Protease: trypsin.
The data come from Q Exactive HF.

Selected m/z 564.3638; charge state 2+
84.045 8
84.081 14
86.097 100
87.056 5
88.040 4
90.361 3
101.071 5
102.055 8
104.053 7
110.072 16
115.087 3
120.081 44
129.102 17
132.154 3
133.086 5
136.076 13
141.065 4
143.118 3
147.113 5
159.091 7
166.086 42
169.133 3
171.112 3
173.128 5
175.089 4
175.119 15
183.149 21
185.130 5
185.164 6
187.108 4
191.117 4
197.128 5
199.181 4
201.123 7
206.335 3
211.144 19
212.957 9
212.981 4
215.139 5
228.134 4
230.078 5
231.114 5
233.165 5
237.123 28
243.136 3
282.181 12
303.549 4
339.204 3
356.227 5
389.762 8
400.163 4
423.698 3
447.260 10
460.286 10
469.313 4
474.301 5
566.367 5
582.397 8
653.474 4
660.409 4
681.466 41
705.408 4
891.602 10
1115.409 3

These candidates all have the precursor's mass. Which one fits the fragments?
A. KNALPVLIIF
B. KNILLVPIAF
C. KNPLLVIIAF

The peptide is KNILLVPIAF (B). The b and y ions that match come to 1 for A, 9 for B and 5 for C.

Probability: 99%
Interpreted peaks:
166.086  y1
237.123  y2
447.260  y4
356.227  b3
469.313  b4
582.397  b5
681.466  b6
389.762  b7++
891.602  b8
339.204  b3-NH3
653.474  a6
169.133  internal-VP-CO
183.149  internal-PI-CO
185.130  internal-IA
197.128  internal-VP
211.144  internal-PI
228.134  internal-NI
282.181  internal-PIA
84.081  imm. K-NH3
86.097  imm. L/I
87.056  imm. N
120.081  imm. F